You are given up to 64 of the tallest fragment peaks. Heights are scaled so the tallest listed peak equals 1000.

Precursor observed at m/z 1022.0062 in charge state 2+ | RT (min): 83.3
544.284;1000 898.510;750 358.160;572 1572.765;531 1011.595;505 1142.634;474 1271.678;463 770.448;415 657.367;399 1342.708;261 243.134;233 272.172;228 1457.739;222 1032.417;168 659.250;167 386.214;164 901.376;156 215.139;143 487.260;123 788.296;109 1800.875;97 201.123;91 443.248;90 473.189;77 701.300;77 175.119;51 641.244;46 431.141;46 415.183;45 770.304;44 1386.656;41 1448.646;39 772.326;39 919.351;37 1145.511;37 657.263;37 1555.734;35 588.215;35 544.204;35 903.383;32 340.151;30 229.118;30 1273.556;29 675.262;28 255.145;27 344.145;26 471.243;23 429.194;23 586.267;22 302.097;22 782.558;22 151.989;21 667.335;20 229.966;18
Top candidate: IEDIDDAEMIQLIGTNPR - firm
PTMs: none; Molecular formula: C86H143N23O32S; Calculated monoisotopic mass: 2041.9990 Da; Intensity explained: 92%; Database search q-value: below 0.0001; Protein match: NADH-quinone oxidoreductase chain 3 (nqo3, P29915); Location: 366-383; Order taken from the database: I1-E2
Assigned peaks:
544.284;1000(y5) 898.510;750(y8) 358.160;572(b3) 1572.765;531(y14) 1011.595;505(y9) 1142.634;474(y10) 1271.678;463(y11) 770.448;415(y7) 657.367;399(y6) 1342.708;261(y12) 243.134;233(b2) 272.172;228(y2) 1457.739;222(y13) 1032.417;168(b9) 659.250;167(?) 386.214;164(y3) 901.376;156(b8) 215.139;143(a2) 487.260;123(y4) 788.296;109(?) 1800.875;97(y16) 201.123;91(internal-DI-CO) 443.248;90(a4) 473.189;77(internal-EDID) 701.300;77(b6) 175.119;51(y1) 641.244;46(?) 431.141;46(internal-DDAE) 415.183;45(internal-IDDA) 770.304;44(?) 1386.656;41(b12) 1448.646;39(?) 772.326;39(b7) 919.351;37(?) 1145.511;37(b10) 657.263;37(?) 1555.734;35(y14-NH3) 588.215;35(?) 544.204;35(?) 903.383;32(?) 340.151;30(b3-H2O) 229.118;30(internal-DI) 1273.556;29(b11) 675.262;28(?) 255.145;27(y2-NH3) 344.145;26(internal-DID) 471.243;23(b4) 429.194;23(?) 586.267;22(b5) 302.097;22(internal-DDA) 782.558;22(?) 151.989;21(?) 667.335;20(?) 229.966;18(?)

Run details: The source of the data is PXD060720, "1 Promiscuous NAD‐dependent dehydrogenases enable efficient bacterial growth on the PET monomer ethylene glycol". Sample source (organism): Paracoccus denitrificans SD1. The sample: material: cells. Proteolytic enzyme: trypsin. Acquisition details: instrument Orbitrap Exploris 480, fragmentation HCD.